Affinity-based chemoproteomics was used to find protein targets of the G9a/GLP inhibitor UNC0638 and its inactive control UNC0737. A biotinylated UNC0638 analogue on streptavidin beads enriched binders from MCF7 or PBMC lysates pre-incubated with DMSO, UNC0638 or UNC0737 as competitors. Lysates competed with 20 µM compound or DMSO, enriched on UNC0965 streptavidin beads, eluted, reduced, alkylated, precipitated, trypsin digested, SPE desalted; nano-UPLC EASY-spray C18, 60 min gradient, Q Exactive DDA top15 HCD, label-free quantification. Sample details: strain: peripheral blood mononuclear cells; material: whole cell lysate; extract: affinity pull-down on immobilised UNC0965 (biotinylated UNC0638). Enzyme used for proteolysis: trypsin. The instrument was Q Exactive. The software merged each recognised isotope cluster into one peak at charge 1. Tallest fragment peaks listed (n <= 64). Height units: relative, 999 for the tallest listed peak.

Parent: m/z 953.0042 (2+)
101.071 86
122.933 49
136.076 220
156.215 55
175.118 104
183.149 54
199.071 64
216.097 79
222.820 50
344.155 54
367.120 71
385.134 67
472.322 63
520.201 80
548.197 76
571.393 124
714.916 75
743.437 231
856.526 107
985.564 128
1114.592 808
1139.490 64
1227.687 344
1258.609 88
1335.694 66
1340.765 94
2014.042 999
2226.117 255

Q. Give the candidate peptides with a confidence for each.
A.
* QESGYLIEEIGDVLLAR | very high, 99%

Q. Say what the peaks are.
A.
- a(1), 101.071
- Y immonium, 136.076
- y(1), 175.118
- b(4)-17, 385.134
- y(4), 472.322
- b(5)-17, 548.197
- y(5), 571.393
- y(7), 743.437
- y(8), 856.526
- y(9), 985.564
- y(10), 1114.592
- y(11), 1227.687
- y(12), 1340.765

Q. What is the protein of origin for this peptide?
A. Rho guanine nucleotide exchange factor 1 (ARHGEF1, Q92888), residues 483 to 499.

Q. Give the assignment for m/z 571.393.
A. m/z 571.393 is assigned as y(5), that is, the last 5 residues (VLLAR), charge 1+.

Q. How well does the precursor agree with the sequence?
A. That is an error of +2.5 ppm, since the calculated m/z is 953.0018.

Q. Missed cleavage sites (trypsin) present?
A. The peptide contains none.